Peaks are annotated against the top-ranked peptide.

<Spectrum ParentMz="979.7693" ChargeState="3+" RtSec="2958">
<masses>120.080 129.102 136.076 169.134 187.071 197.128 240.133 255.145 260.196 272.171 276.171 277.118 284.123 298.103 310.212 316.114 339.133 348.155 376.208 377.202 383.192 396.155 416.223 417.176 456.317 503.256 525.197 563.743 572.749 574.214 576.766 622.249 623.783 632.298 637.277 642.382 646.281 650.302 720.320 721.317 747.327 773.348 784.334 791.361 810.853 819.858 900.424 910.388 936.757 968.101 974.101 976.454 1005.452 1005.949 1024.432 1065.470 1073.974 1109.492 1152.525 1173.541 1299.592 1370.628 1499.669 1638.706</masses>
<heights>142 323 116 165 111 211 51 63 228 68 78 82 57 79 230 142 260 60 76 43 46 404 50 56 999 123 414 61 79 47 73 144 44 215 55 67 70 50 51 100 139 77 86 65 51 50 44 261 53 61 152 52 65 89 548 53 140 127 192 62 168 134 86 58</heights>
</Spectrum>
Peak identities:
120.080 → Imm-F
136.076 → Imm-Y
187.071 → b(2)
255.145 → y(2)-NH3
272.171 → y(2)
276.171 → internal-FK
277.118 → internal-EF
298.103 → b(3)-H2O
316.114 → b(3)
348.155 → internal-FEA
416.223 → y(4)
503.256 → y(5)
563.743 → b(10)-H2O++
572.749 → b(10)++
574.214 → b(5)-H2O
576.766 → y(10)++
632.298 → y(6)
637.277 → b(11)-H2O++
646.281 → b(11)++
650.302 → y(11)++
720.320 → b(6)
747.327 → y(7)
773.348 → b(7)-H2O
784.334 → b(13)++
791.361 → b(7)
810.853 → b(14)-H2O++
819.858 → b(14)++
910.388 → y(8)
936.757 → y(24)+++
974.101 → parent-NH3+++
1005.452 → y(17)++
1005.949 → b(17)-NH3++
1024.432 → y(9)
1065.470 → y(18)-NH3++
1073.974 → y(18)++
1109.492 → y(19)++
1152.525 → y(10)
1173.541 → y(20)++
1299.592 → y(11)
1370.628 → y(12)
1499.669 → y(13)
1638.706 → b(14)
Ranked matches:
  EGEFEKAHTDFFEAFKNYDESGSPR (99%)
Matched intensity: 52% | Bond coverage: 20 of 24 | Species: Homo sapiens | Order not shown by the fragments: F4-E5, T9-D10, G22-S23, P24-R25

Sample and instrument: Organism(s): Homo sapiens. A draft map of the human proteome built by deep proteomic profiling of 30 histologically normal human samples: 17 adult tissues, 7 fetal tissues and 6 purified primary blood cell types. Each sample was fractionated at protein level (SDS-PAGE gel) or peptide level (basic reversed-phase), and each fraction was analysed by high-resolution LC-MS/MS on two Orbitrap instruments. Sample conditions: clinical group: histologically normal; time: fetal; material: testis; extract: basic reversed-phase peptide fractionation; method: basic reversed-phase fractionation, LTQ Orbitrap Elite; fraction: 05. The proteins were cleaved with trypsin. Fragmentation technique: HCD.